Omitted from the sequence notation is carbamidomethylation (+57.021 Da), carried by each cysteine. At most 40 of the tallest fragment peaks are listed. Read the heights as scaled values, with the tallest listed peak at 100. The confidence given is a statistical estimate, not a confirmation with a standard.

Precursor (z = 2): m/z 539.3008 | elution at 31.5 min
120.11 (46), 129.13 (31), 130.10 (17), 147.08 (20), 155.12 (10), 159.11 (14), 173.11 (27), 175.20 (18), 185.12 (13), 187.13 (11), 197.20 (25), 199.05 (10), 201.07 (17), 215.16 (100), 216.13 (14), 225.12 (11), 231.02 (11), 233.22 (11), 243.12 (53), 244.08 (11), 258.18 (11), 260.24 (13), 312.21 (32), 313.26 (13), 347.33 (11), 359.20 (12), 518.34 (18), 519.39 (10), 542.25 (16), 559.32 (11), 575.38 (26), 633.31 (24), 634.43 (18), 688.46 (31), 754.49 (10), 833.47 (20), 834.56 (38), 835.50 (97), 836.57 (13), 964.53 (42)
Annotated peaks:
147.08  y1
260.24  y2
347.33  y3
575.38  y5
688.46  y6
835.50  y7
964.53  y8
243.12  b2
129.13  y1-18
225.12  b2-18
215.16  a2
120.11  Imm-F
836.57  y7 M+1
Sequence: IEFLNNSIK - 99%
Formula: C49H80N12O15
Monoisotopic mass: 1076.5866 Da
Precursor mass error: +0.4 ppm
Share of listed intensity explained: 53%
Cleavages seen: 7 of 8
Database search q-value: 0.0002
Source protein: Flagellar basal body rod protein FlgB (flgB, P57419)
Position in protein: 104-112
Neutral mass: 1076.587 Da

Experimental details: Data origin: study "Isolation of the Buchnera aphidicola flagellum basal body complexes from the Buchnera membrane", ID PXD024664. Organism(s): Buchnera aphidicola str. APS (Acyrthosiphon pisum). Tests a procedure to isolate flagellum basal body complexes from the membrane of the aphid endosymbiont Buchnera aphidicola. Samples were taken at five successive purification steps (lysate, pH 10, first spin, third spin, final pellet) and analysed by proteomics to follow the enrichment of flagellum-related proteins. Experimental condition: strain: APS (symbiont of Acyrthosiphon pisum); material: Buchnera cells isolated from pea aphids; host: Acyrthosiphon pisum line LSR1, 4th instar. The proteins were cleaved with trypsin. Data were collected on Orbitrap Fusion. Fragment m/z values are accurate only to about 0.5.